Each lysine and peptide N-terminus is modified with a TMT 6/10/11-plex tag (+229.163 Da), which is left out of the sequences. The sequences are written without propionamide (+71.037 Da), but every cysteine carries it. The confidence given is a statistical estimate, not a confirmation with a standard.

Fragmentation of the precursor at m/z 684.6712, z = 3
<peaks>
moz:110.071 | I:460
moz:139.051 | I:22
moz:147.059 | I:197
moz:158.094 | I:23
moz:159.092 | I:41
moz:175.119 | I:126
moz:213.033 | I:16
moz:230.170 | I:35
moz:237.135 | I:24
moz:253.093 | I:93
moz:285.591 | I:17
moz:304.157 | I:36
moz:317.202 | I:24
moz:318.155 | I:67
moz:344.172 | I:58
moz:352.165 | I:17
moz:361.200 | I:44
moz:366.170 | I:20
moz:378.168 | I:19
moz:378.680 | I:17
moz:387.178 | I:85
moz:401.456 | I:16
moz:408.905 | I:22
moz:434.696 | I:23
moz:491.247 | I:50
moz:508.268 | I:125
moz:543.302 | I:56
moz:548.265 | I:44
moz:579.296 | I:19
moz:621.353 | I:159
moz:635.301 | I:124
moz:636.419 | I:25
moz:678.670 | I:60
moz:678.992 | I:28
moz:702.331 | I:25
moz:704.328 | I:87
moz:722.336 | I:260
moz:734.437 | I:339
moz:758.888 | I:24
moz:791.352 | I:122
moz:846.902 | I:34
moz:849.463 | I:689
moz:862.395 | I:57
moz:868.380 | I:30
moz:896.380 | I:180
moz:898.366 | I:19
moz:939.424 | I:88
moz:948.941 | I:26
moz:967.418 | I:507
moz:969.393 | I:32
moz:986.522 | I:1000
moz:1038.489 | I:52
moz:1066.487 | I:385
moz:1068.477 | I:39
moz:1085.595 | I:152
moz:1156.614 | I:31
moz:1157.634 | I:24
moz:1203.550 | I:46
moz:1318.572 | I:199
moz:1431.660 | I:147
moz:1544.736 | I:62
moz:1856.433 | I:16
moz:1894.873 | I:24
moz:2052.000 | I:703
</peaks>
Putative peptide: SCGSSCAVHDLIFWR
ID confidence: firm
PTMs: only the fixed ones; Monoisotopic mass: 2050.9920 Da; Matched intensity: 86%; Cleavages seen: 14 of 14; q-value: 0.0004; Source protein: Isoform 3 of Reticulon-3 (Rtn3, Q9ES97-3); Protein positions: 42-56; Species: Mus musculus; Precursor neutral mass: 2050.992 Da; Residues the ladder does not order: none
Fragment ions:
imm. H	110.071
y1-NH3	158.094
imm. W	159.092
y1	175.119
intact tag	230.170
internal-VH	237.135
internal-HD	253.093
b1	317.202
y2-NH3	344.172
internal-VHD	352.165
y2	361.200
b2	491.247
y3	508.268
y8^2	543.302
b3	548.265
y4	621.353
b4	635.301
p-H2O^3	678.670
p-NH3^3	678.992
b5-H2O	704.328
b5	722.336
y5	734.437
y6	849.463
a6	868.380
b6	896.380
a7	939.424
b7	967.418
y7	986.522
a8	1038.489
b8	1066.487
y8	1085.595
y9	1156.614
b9	1203.550
b10	1318.572
b11	1431.660
b12	1544.736
p	2052.000

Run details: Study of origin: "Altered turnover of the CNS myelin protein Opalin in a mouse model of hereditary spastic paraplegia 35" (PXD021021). Material from Mus musculus was analysed. The study asks how loss of fatty acid 2-hydroxylase (FA2H), the cause of spastic paraplegia 35, changes the protein make-up of central nervous system myelin. Brain myelin from wild-type and FA2H knockout mice aged 6, 13 and 17 months was compared by TMT-labelled quantitative proteomics. Sample details: material: brain myelin; mixed conditions: wild type and FA2H knockout at 6, 13 and 17 months. Cleaved with trypsin. The mass spectrometer was LTQ Orbitrap Velos. Multiply charged fragments may be listed at their singly charged m/z, since the data were charge-deconvoluted.